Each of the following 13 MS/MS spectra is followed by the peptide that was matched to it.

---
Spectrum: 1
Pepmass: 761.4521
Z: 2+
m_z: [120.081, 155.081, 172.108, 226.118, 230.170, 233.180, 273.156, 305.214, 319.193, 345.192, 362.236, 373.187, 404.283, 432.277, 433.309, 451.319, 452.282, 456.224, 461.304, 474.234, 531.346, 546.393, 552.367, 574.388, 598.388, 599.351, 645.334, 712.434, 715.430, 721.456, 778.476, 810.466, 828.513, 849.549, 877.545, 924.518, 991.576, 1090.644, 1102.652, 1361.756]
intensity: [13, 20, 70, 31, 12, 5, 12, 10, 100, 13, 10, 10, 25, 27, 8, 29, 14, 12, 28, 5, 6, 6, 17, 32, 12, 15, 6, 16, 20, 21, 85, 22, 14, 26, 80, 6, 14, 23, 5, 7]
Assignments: 120.081 (F immonium), 305.214 (intact tag), 433.309 (y1-H2O), 451.319 (y1), 452.282 (b1), 598.388 (y2), 599.351 (b2), 712.434 (b3), 810.466 (y4), 924.518 (b5)
Candidate: [+304.2071]-FFLPDFK[+304.2071]
Estimated confidence: 0.90
Mass error: +0.5 ppm

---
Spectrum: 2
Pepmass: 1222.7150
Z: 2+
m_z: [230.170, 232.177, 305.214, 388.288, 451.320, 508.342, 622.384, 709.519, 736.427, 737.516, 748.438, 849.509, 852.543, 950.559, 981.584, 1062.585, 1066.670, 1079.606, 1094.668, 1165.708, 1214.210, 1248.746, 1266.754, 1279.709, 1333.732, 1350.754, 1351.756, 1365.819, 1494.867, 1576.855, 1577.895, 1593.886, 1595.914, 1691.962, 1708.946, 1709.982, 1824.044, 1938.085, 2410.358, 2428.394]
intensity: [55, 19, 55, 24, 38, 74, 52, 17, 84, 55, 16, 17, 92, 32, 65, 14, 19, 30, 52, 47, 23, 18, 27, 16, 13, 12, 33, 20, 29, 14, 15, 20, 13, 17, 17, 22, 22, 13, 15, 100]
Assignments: 305.214 (intact tag), 451.320 (y1), 508.342 (y2), 622.384 (y3), 709.519 (a1), 736.427 (y4), 737.516 (b1), 849.509 (y5), 852.543 (b2), 950.559 (y6), 981.584 (b3), 1066.670 (a4), 1079.606 (y7), 1094.668 (b4), 1165.708 (b5), 1248.746 (b6-H2O), 1266.754 (b6), 1279.709 (y9), 1333.732 (y10-NH3), 1350.754 (y10), 1365.819 (b7), 1494.867 (b8), 1577.895 (b9-H2O), 1595.914 (b9), 1691.962 (b10-NH3)
Candidate: [+304.2071]-K[+304.2071]DEIATVETINNGK[+304.2071]
Estimated confidence: 0.99
Mass error: +2.1 ppm

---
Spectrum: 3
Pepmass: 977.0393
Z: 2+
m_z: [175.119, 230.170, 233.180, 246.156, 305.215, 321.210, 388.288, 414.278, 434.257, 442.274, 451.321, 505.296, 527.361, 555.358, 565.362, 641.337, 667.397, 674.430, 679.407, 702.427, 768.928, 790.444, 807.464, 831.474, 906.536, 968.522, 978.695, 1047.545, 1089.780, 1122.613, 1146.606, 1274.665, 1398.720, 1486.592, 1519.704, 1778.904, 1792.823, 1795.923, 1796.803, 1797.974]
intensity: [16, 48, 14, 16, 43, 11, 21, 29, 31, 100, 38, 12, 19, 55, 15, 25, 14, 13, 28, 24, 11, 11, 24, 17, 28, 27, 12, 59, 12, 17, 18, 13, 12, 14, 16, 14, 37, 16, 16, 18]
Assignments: 305.215 (intact tag), 414.278 (a1), 442.274 (b1), 451.321 (y1), 527.361 (a2), 555.358 (b2), 565.362 (y2), 674.430 (a3), 679.407 (y3), 702.427 (b3), 790.444 (y4-NH3), 807.464 (y4), 831.474 (b4), 906.536 (y5), 968.522 (prec-NH3^2+), 1047.545 (b6), 1122.613 (y7), 1146.606 (b7), 1274.665 (b8), 1398.720 (y9)
Candidate: [+304.2071]-HLFETDVQNNK[+304.2071]
Estimated confidence: 0.99
Mass error: +1.4 ppm

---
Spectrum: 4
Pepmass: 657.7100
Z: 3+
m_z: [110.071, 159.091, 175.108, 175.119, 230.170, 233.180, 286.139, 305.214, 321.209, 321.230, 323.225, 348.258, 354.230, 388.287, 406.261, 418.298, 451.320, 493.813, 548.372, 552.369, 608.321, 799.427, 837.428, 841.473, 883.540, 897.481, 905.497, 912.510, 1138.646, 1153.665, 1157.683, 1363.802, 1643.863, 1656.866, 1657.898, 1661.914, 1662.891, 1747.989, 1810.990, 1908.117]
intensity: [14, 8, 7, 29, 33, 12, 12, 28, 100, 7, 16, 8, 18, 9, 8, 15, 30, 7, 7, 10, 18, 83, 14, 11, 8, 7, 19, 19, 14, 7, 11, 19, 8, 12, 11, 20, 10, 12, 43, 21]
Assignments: 159.091 (W immonium), 175.119 (y1), 305.214 (intact tag), 406.261 (b1), 608.321 (b3), 837.428 (b5), 1363.802 (y8)
Candidate: [+304.2071]-TSDQTWVK[+304.2071]LER
Estimated confidence: 0.90
Mass error: -0.0 ppm

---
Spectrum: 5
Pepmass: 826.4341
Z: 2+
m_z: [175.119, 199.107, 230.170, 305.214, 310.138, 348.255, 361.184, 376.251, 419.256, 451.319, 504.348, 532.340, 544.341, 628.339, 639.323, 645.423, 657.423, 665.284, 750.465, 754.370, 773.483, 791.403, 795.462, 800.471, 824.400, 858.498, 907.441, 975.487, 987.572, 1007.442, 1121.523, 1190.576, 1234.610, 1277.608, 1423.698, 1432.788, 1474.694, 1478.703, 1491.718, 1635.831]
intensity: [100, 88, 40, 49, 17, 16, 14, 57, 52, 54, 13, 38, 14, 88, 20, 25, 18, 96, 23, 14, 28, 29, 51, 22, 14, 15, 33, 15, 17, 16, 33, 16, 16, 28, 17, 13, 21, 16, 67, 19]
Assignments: 175.119 (y1), 305.214 (intact tag), 419.256 (b1), 504.348 (a2), 532.340 (b2), 645.423 (b3), 665.284 (y5), 773.483 (b4), 987.572 (b6), 1007.442 (y8)
Candidate: [+304.2071]-NLLQVDQNC[+45.9877]VR
Estimated confidence: 0.90

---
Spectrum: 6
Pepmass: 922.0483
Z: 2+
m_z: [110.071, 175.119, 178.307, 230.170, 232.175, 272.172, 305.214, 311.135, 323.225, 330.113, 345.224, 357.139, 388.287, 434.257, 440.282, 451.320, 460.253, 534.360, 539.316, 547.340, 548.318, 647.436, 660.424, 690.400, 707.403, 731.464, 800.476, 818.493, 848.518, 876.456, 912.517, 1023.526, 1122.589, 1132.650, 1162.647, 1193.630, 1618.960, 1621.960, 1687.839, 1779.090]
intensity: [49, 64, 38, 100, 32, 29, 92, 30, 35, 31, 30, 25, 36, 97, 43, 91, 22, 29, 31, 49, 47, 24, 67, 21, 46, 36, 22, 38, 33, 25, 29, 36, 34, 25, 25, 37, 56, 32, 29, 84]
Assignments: 305.214 (intact tag), 434.257 (b1), 451.320 (y1), 534.360 (y2-CH4SO), 547.340 (b2), 647.436 (y3-CH4SO), 660.424 (b3), 731.464 (b4), 800.476 (b5-H2O), 818.493 (b5), 848.518 (y5-CH4SO), 912.517 (y5), 1132.650 (b8)
Candidate: [+304.2071]-ELLASINSLM[+15.9949]K[+304.2071]
Estimated confidence: 0.99
Mass error: +2.1 ppm

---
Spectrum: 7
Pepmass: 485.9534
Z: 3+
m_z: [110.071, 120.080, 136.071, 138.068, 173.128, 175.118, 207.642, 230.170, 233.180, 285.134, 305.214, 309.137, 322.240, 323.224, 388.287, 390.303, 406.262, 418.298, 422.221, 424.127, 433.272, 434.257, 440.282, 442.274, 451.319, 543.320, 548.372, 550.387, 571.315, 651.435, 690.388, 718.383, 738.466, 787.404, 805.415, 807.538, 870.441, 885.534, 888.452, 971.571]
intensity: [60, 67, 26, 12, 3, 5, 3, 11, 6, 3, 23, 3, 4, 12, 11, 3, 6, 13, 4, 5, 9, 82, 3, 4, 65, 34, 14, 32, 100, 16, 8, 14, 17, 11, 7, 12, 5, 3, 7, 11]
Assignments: 110.071 (H immonium), 120.080 (F immonium), 285.134 (internal-HF), 305.214 (intact tag), 406.262 (a1), 434.257 (b1), 451.319 (y1), 543.320 (a2), 550.387 (y2), 571.315 (b2), 651.435 (y3), 690.388 (a3), 718.383 (b3), 738.466 (y4), 787.404 (b4-H2O), 805.415 (b4), 885.534 (y5), 888.452 (b5-H2O)
Candidate: [+304.2071]-EHFSTVK[+304.2071]
Estimated confidence: 0.99
Mass error: +0.4 ppm

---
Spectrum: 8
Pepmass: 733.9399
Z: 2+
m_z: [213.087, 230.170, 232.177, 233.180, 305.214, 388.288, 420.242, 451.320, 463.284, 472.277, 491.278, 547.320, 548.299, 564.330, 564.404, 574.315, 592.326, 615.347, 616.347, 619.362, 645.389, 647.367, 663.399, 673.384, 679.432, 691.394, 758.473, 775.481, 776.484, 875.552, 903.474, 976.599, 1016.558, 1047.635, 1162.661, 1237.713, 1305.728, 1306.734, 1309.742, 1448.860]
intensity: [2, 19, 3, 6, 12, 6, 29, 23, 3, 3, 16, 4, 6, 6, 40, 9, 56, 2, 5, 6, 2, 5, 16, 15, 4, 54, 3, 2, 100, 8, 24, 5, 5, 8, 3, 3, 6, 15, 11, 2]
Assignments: 213.087 (internal-PD), 305.214 (intact tag), 420.242 (b1), 451.320 (y1), 463.284 (a2), 491.278 (b2), 564.330 (a3), 564.404 (y2), 574.315 (b3-H2O), 592.326 (b3), 663.399 (a4), 673.384 (b4-H2O), 679.432 (y3), 691.394 (b4), 758.473 (y4-H2O), 776.484 (y4), 875.552 (y5), 903.474 (b6), 976.599 (y6), 1016.558 (b7), 1047.635 (y7)
Candidate: [+304.2071]-DATVPDLK[+304.2071]
Estimated confidence: 0.99
Mass error: +1.0 ppm

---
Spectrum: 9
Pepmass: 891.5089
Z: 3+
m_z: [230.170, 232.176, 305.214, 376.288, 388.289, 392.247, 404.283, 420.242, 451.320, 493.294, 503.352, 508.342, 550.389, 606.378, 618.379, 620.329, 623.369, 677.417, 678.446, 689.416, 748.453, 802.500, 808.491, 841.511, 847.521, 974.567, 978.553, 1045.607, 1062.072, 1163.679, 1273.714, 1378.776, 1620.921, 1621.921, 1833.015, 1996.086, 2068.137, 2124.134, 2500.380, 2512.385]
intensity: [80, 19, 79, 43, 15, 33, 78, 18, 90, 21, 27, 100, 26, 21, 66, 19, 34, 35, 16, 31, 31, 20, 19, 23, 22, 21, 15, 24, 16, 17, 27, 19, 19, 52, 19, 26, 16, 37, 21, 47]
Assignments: 305.214 (intact tag), 392.247 (b1), 451.320 (y1), 493.294 (b2), 550.389 (y2), 606.378 (b3), 677.417 (b4), 678.446 (y3), 748.453 (b5), 841.511 (y4), 847.521 (b6), 1062.072 (b16^2+)
Candidate: [+304.2071]-STLAAVTEERDQLLYQVK[+304.2071]
Estimated confidence: 0.99
Mass error: +0.3 ppm

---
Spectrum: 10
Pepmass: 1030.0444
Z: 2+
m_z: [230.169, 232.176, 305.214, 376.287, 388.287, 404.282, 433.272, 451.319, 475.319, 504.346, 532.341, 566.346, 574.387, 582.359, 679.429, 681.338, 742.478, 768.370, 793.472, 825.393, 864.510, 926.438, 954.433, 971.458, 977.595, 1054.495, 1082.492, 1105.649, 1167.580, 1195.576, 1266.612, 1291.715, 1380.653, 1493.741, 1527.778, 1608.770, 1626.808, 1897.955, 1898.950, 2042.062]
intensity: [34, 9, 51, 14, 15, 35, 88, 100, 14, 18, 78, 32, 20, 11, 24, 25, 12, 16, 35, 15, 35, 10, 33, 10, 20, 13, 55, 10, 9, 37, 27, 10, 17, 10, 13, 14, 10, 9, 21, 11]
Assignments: 305.214 (intact tag), 433.272 (b1), 451.319 (y1), 504.346 (a2), 532.341 (b2), 566.346 (y2), 679.429 (y3), 681.338 (b3), 768.370 (b4), 793.472 (y4), 825.393 (b5), 864.510 (y5), 926.438 (a6), 954.433 (b6), 977.595 (y6), 1054.495 (a7), 1082.492 (b7), 1105.649 (y7), 1167.580 (a8), 1195.576 (b8), 1266.612 (b9), 1291.715 (y9), 1380.653 (b10), 1493.741 (b11), 1608.770 (b12), 1626.808 (y12)
Candidate: [+304.2071]-QVC[+45.9877]SGEQLANLDK[+304.2071]
Estimated confidence: 0.90

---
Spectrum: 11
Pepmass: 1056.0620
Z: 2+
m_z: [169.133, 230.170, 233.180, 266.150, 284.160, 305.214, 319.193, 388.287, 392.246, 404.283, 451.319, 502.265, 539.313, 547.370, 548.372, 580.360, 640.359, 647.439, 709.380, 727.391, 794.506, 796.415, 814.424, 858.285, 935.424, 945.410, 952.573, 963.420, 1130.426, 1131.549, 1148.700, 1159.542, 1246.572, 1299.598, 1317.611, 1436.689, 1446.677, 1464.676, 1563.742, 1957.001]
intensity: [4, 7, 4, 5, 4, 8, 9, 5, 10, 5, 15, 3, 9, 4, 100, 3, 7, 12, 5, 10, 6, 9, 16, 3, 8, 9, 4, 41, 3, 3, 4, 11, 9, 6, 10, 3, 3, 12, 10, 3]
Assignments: 266.150 (internal-PVS-H2O), 284.160 (internal-PVS), 305.214 (intact tag), 392.246 (b1), 451.319 (y1), 502.265 (internal-PVSAF), 539.313 (b2), 548.372 (y2), 640.359 (b3), 647.439 (y3), 709.380 (b4-H2O), 727.391 (b4), 794.506 (y4), 796.415 (b5-H2O), 814.424 (b5), 935.424 (a6), 945.410 (b6-H2O), 952.573 (y6), 963.420 (b6), 1131.549 (a8), 1148.700 (y8), 1159.542 (b8), 1246.572 (b9), 1299.598 (b10-H2O), 1317.611 (b10), 1436.689 (a11), 1446.677 (b11-H2O), 1464.676 (b11), 1563.742 (b12)
Candidate: [+304.2071]-SFTSSC[+45.9877]PVSAFVPK[+304.2071]
Estimated confidence: 0.90

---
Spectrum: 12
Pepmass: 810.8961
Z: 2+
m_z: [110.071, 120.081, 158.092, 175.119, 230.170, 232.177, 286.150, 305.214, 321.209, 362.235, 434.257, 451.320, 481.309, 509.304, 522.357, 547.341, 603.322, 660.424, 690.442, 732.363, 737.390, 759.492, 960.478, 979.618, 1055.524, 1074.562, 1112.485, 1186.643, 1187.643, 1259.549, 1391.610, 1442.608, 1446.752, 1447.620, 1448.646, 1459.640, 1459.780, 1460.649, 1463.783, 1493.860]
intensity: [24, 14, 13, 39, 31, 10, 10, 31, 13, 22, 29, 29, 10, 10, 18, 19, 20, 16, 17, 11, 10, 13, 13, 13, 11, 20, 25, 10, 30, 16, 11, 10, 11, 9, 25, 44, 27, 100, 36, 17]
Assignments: 120.081 (F immonium), 158.092 (y1-NH3), 175.119 (y1), 305.214 (intact tag), 362.235 (b1), 481.309 (a2), 509.304 (b2), 737.390 (b6), 1055.524 (b10), 1112.485 (y14), 1259.549 (y15)
Candidate: [+304.2071]-GFGGGGFGGGYGGGGR
Estimated confidence: 0.90
Mass error: +0.7 ppm

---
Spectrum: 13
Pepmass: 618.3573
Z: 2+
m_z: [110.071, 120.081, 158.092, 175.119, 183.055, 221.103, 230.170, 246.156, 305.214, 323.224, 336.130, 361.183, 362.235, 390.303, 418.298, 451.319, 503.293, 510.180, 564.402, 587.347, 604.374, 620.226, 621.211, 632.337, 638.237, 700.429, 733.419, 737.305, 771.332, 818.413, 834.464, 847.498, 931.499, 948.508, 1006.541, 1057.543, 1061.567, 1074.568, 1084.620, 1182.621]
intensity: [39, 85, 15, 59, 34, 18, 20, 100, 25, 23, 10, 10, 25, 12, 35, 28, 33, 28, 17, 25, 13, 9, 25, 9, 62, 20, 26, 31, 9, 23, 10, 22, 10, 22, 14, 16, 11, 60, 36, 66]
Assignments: 158.092 (y1-NH3), 175.119 (y1), 305.214 (intact tag), 390.303 (a1), 418.298 (b1), 503.293 (y4), 604.374 (b2), 632.337 (y5), 733.419 (b3), 818.413 (y6), 834.464 (b4), 948.508 (b5)
Candidate: [+304.2071]-LWETNIR
Estimated confidence: 0.99
Mass error: +0.5 ppm

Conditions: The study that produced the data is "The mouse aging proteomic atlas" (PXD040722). Sample origin: Mus musculus. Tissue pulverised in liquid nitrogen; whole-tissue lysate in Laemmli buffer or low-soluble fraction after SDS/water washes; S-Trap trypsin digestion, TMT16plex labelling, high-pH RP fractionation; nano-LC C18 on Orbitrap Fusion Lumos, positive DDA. The peptides come from proteins digested with trypsin. The mass spectrometer was Orbitrap Fusion Lumos.